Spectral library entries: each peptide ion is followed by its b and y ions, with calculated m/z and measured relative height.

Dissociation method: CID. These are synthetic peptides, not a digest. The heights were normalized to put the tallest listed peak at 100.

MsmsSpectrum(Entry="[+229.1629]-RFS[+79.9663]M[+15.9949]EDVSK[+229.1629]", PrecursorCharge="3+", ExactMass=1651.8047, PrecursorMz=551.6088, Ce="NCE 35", moz=np.array([193.6393,267.1735,281.6917,350.6727,376.2757,386.2713,424.1904,463.3078,477.2442,488.7117,533.3397,562.3762,595.7593,634.2776,639.2754,677.4031,700.3381,806.4457,953.4811,976.4161]), abundance=np.array([7,3,1,11,31,4,4,100,5,70,9,91,43,2,6,45,10,14,7,2]), label=["b1^2+","b2^2+","y3^2+","b3^2+","y1","b1","b4^2+","y2","y6^2+","b5^2+","b2","y3","b7^2+","y8^2+","b8^2+","y4","b3","y5","y6","b5"])

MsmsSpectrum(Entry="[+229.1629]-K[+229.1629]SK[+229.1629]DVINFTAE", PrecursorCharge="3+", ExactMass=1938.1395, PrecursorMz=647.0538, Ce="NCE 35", moz=np.array([219.0975,294.2177,320.1452,467.2137,516.3627,573.8761,581.2566,587.4281,623.4103,679.9524,736.9738,793.4091,810.5081,861.0319,896.5504]), abundance=np.array([3,1,2,1,3,100,1,1,9,16,27,2,40,37,16]), label=["y2","b1^2+","y3","y4","b3^2+","b4^2+","y5","b1","b5^2+","b6^2+","b7^2+","y7","b8^2+","b9^2+","b10^2+"])

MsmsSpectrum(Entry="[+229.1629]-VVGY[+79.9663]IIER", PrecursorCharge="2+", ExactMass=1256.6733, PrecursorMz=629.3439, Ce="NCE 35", moz=np.array([304.1616,329.2386,417.2456,428.3070,485.3285,530.3297,728.3582,773.3593,830.3808,841.4422,929.4492,954.5263,1083.5688]), abundance=np.array([28,60,7,38,11,6,31,6,57,57,100,68,79]), label=["y2","b1","y3","b2","b3","y4","b4","y5","y6","b5","y7","b6","b7"])

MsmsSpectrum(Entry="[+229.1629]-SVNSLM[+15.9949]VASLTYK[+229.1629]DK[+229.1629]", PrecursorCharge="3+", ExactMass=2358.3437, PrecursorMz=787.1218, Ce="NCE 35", moz=np.array([376.2757,730.4297,992.5449]), abundance=np.array([100,33,67]), label=["y1","b5","b14^2+"])

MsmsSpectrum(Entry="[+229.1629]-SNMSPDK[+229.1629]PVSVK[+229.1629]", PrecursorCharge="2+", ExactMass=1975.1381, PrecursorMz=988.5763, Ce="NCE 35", moz=np.array([317.2022,376.2757,431.2452,475.3441,558.3813,562.2856,609.8313,615.8947,649.3177,661.4446,664.4211,707.8918,751.4079,758.4974,773.4574,800.9421,830.4788,861.3974,1115.7552,1218.6553,1230.7822,1327.8350,1414.7765,1501.8085,1545.9075,1600.8770]), abundance=np.array([2,13,6,5,38,26,3,1,18,2,11,8,6,33,4,7,4,100,83,21,2,19,16,3,3,5]), label=["b1","y1","b2","y2","y6^2+","b3","b7^2+","y7^2+","b4","y4","y8^2+","b9^2+","b10^2+","y5","y10^2+","b11^2+","y11^2+","b6","y6","b7","y7","y8","b9","b10","y10","b11"])

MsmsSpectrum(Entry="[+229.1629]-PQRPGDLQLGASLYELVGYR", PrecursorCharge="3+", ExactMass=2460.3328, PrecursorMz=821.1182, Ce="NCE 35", moz=np.array([306.1950,338.1823,383.2321,395.2037,440.7455,450.2347,455.2816,494.2722,497.2876,506.7767,550.2928,561.3169,585.8113,607.3562,611.3827,614.3220,617.8589,646.3696,670.8641,681.8882,708.4354,725.4042,734.8934,736.3988,765.4569,781.9462,848.9489,863.4779,877.4596,880.4838,899.4622,925.9860,927.9992,984.5413,993.5679,1004.0366,1012.5462,1034.0754,1062.5862,1068.0658,1099.5782,1121.6265,1144.1178,1170.6154,1227.6368,1234.7106,1340.7208,1362.7692,1468.7794,1581.8635,1850.9647]), abundance=np.array([5,1,1,11,100,1,8,9,7,3,1,47,1,36,8,7,26,34,4,34,9,58,5,22,28,47,1,36,4,12,43,5,84,47,11,3,20,32,29,1,26,13,14,12,38,4,13,1,3,36,1]), label=["b3^2+","y2","b5^2+","y3","b6^2+","y7^2+","b2","y4","b7^2+","y8^2+","y9^2+","b8^2+","y10^2+","y5","b3","y11^2+","b9^2+","b10^2+","y12^2+","b11^2+","b4","b12^2+","y13^2+","y6","b5","b13^2+","y15^2+","b14^2+","y16^2+","b6","y7","y17^2+","b15^2+","b16^2+","b7","y18^2+","y8","b17^2+","b18^2+","y19^2+","y9","b8","b19^2+","y10","y11","b9","y12","b11","y13","y14","y17"])

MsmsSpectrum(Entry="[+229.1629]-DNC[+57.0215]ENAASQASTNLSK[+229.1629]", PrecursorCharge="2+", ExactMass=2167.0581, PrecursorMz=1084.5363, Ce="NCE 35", moz=np.array([345.1971,376.2757,459.2401,463.3078,576.3918,618.3433,619.2708,690.4348,748.3133,791.4824,862.3563,878.5145,933.3934,949.5516,1004.4305,1091.4625,1164.6422,1219.5211,1235.6793,1290.5582,1306.7164,1377.5902,1420.7593,1478.6379,1549.8019,1592.6808,1705.7649,1709.8325,1792.7969,1823.8755]), abundance=np.array([15,20,8,35,19,2,14,30,42,32,60,74,84,72,100,18,96,54,69,52,37,18,43,9,12,21,26,10,17,28]), label=["b1","y1","b2","y2","y3","y10^2+","b3","y4","b4","y5","b5","y6","b6","y7","b7","b8","y9","b9","y10","b10","y11","b11","y12","b12","y13","b13","b14","y14","b15","y15"])

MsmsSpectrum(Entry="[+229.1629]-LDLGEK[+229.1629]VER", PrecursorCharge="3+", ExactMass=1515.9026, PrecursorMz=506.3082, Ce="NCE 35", moz=np.array([175.1190,343.2543,380.7476,458.2812,473.7796,530.3217,557.8472,587.8351,607.3815,628.3867,671.9028,757.4293]), abundance=np.array([7,3,12,45,2,100,14,4,14,2,42,5]), label=["y1","b1","y4^2+","b2","y6^2+","y7^2+","b6^2+","y8^2+","b7^2+","b4","b8^2+","b5"])

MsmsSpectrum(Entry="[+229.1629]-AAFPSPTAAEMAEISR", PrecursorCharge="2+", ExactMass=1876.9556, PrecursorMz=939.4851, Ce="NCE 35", moz=np.array([301.2073,372.2444,375.2350,504.2776,519.3129,575.3148,588.2899,616.3656,680.3323,703.3976,706.3552,753.8665,789.3851,835.3978,901.4981,906.4349,972.5352,977.4720,1043.5723,1078.5198,1172.6149,1175.5725,1262.6045,1303.6554,1359.6573,1374.6925,1503.7351,1506.7257,1577.7628,1616.8192,1703.8512]), abundance=np.array([14,32,3,1,45,3,2,3,2,10,13,1,1,4,4,30,5,5,4,2,9,18,9,3,100,2,7,15,12,1,3]), label=["b1","b2","y3","y4","b3","y5","y11^2+","b4","y13^2+","b5","y6","y14^2+","y15^2+","y7","b7","y8","b8","y9","b9","y10","b10","y11","y12","b11","y13","b12","b13","y14","y15","b14","b15"])

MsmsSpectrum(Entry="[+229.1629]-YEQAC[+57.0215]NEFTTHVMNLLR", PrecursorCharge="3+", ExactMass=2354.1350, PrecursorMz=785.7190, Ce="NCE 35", moz=np.array([288.2030,323.6889,373.2231,393.2336,401.2871,492.2764,515.3300,522.2761,542.8002,616.3344,646.3705,650.3347,680.8557,721.3718,745.4389,805.8589,817.8925,853.4111,855.3932,881.4025,882.4978,917.4404,920.9135,977.9349,983.5455,995.4454,1034.4769,1084.5931,1091.0189,1124.4880,1231.6616,1271.5564,1360.7042,1372.6041,1473.6517,1474.7471,1634.7777]), abundance=np.array([3,1,2,45,5,15,9,15,9,26,92,34,10,44,100,16,10,9,44,31,69,3,21,22,66,13,35,38,27,56,16,16,5,5,9,4,1]), label=["y2","y5^2+","y6^2+","b1","y3","y8^2+","y4","b2","y9^2+","y10^2+","y5","b3","y11^2+","b4","y6","b11^2+","y13^2+","y14^2+","b12^2+","b5","y7","y15^2+","b13^2+","b14^2+","y8","b6","b15^2+","y9","b16^2+","b7","y10","b8","y11","b9","b10","y12","y13"])

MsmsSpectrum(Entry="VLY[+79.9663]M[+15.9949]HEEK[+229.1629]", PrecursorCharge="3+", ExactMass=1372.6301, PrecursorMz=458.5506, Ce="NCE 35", moz=np.array([213.1598,370.6455,376.2757,386.2136,435.1668,499.6881,505.3183,581.2461,634.3609,637.7881,740.2838,771.4199]), abundance=np.array([8,2,5,5,5,2,5,100,3,49,1,1]), label=["b2","b5^2+","y1","y4^2+","b6^2+","b7^2+","y2","y6^2+","y3","y7^2+","b5","y4"])

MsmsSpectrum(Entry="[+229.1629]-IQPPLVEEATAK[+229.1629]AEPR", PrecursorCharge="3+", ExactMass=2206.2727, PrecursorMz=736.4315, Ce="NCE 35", moz=np.array([272.1717,343.2543,471.3128,472.2514,501.3007,536.8193,568.3656,601.3406,665.4184,665.8618,715.3961,771.9381,778.5024,820.4645,829.5093,868.9908,877.5709,900.5464,904.0401,933.0201,968.5614,1001.5941,1006.6135,1017.0878,1072.6312,1135.6560,1201.6738,1206.6931,1330.7164,1639.9216]), abundance=np.array([17,10,20,5,1,12,2,8,2,4,37,2,5,7,3,50,4,4,6,8,100,3,5,6,2,4,1,1,2,1]), label=["y2","b1","b2","y4","y7^2+","y8^2+","b3","y9^2+","b4","y10^2+","y11^2+","y12^2+","b5","y13^2+","y5","y14^2+","b6","y6","b13^2+","y15^2+","b14^2+","y7","b7","b15^2+","y8","b8","y9","b9","y10","y13"])

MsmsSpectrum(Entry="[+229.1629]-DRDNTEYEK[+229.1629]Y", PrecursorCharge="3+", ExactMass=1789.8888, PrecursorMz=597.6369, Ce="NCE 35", moz=np.array([182.0812,251.1528,308.6662,345.1971,365.6877,416.2261,480.7474,501.2982,531.2712,539.3391,562.2645,616.3252,626.7858,668.3817,723.8568,730.3681,805.4147,831.4450,960.4584,1061.5353,1123.5217,1175.5781,1252.5643,1290.6051]), abundance=np.array([1,9,56,20,19,17,70,2,9,91,19,12,40,60,39,3,6,100,24,7,5,17,6,2]), label=["y1","b2^2+","b3^2+","b1","b4^2+","y4^2+","y5^2+","b2","y6^2+","y2","b7^2+","b3","b8^2+","y3","y9^2+","b4","b9^2+","y4","b6","y6","b7","y7","b8","y8"])

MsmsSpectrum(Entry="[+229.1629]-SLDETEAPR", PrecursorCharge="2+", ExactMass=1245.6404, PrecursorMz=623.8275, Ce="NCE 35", moz=np.array([175.1190,272.1717,317.2022,343.2088,430.2863,472.2514,545.3132,573.2991,674.3558,702.3417,775.4035,817.3687,904.4461,930.4527,975.4832,1072.5360]), abundance=np.array([1,7,10,52,8,3,100,39,32,79,11,12,73,11,41,6]), label=["y1","y2","b1","y3","b2","y4","b3","y5","b4","y6","b5","y7","b6","y8","b7","b8"])